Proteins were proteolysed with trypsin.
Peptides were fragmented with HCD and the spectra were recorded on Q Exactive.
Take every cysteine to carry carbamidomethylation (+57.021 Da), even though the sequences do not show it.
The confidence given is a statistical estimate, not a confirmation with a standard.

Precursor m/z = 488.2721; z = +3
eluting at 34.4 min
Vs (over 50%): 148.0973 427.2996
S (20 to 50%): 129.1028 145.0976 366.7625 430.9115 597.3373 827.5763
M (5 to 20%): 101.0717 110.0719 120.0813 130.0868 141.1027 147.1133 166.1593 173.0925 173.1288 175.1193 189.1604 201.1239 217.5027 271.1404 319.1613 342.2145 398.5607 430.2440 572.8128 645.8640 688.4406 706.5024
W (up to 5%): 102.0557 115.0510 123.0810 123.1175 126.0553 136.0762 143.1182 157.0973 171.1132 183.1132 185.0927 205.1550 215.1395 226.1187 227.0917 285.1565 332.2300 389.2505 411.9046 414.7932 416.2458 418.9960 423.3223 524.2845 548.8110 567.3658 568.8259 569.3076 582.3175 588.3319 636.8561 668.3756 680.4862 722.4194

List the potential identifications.
TAPPSK(+114.04)VVHLGDK
Confidence: 99%

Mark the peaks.
m/z 147.1133: y1 +K
m/z 319.1613: y3 +GD
m/z 569.3076: y5 +HL
m/z 285.1565: y5^2
m/z 668.3756: y6 +V
m/z 548.8110: y9^2 +SK(+114.04)V
m/z 597.3373: y10^2 +P
m/z 398.5607: y10^3
m/z 645.8640: y11^2 +P
m/z 430.9115: y11^3
m/z 173.0925: b2 +TA
m/z 129.1028: y1-18
m/z 130.0868: y1-17
m/z 588.3319: y10-18^2
m/z 636.8561: y11-18^2
m/z 145.0976: a2
m/z 524.2845: int PPSK(+114.04)
m/z 722.4194: int PPSK(+114.04)VV
m/z 110.0719: immonium H